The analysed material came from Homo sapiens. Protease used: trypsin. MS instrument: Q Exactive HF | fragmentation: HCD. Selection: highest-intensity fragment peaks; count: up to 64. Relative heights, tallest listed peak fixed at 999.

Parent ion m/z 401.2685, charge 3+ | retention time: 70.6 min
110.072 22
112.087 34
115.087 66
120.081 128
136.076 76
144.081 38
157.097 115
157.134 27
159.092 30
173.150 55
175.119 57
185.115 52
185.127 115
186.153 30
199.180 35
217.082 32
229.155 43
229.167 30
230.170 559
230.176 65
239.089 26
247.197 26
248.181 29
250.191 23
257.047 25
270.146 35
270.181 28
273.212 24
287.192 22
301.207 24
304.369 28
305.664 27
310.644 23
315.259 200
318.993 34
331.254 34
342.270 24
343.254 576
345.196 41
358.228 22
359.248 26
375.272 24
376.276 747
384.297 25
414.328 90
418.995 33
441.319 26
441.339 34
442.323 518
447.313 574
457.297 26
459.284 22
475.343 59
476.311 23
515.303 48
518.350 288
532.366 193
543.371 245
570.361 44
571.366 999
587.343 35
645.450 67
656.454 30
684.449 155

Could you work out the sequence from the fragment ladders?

The precursor at m/z 401.2685, charge 3+, has a neutral mass of 1200.784 Da.

y series read C-terminus first; origin at water plus a proton (19.018):
y1 376.276: +357.258 = K(+229.16)
y2 447.313: +71.037 = A
y3 518.350: +71.037 = A
Delta mass, final y ion to intact peptide (MH+): 683.44 = a gap of unknown composition

b series read N-terminus first; origin at a proton (1.007):
b1 343.254: +342.247 = L/I with the terminal +229.16
b2 442.323: +99.069 = V
b3 571.366: +129.043 = E
b4 684.449: +113.083 = L/I
From: last b ion; to: whole peptide (MH+ - H2O); difference: 499.33 = a gap of unknown composition

Matched to [TMT6plex]-LVEIAAK[TMT6plex], 1200.785 Da calc. Telling L from I takes more than these masses.

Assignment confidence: 0.99
Fragment assignments: 376.276: y1 +K[TMT6plex]; 447.313: y2 +A; 518.350: y3 +A; 343.254: b1 +[TMT6plex]-L; 442.323: b2 +V; 571.366: b3 +E; 684.449: b4 +I; 359.248: y1-NH3; 315.259: a1; 414.328: a2; 543.371: a3; 656.454: a4; 157.134: IA-CO internal; 185.127: IA internal; 230.170: whole tag